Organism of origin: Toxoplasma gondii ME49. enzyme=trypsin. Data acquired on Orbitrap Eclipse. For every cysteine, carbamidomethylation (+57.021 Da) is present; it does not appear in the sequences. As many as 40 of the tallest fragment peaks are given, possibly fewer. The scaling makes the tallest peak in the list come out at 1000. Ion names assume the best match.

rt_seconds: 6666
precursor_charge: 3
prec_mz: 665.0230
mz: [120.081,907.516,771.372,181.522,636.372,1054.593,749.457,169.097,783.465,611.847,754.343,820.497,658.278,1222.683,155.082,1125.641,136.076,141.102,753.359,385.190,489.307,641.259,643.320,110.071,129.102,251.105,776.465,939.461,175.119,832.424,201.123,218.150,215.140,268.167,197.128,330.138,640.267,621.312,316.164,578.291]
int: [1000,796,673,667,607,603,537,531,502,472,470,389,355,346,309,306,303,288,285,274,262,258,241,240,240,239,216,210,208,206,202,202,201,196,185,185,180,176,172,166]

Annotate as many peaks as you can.
y(2): 218.150
y(5): 489.307
y(6): 636.372
y(7): 749.457
y(8): 820.497
y(9): 907.516
y(10): 1054.593
y(11): 1125.641
y(12): 1222.683
y(12)++: 611.847
b(3): 330.138
b(6): 658.278
b(7): 771.372
b(9): 939.461
y(1)-H2O: 129.102
y(2)-NH3: 201.123
b(6)-H2O: 640.267
b(6)-NH3: 641.259
b(7)-H2O: 753.359
b(7)-NH3: 754.343
PA-CO internal: 141.102
PA internal: 169.097
PAF internal: 316.164
imm F: 120.081

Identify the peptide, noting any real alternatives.
QNSQEALPAFSALFATVAK, 0.90

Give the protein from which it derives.
Transmembrane protein (TGME49_209170, A0A125YYQ0), residues 229 to 247.

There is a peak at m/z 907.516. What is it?
Peak at m/z 907.516, assigned y(9): the last 9 residues (SALFATVAK), charge 1+.

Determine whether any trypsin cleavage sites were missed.
No site was missed.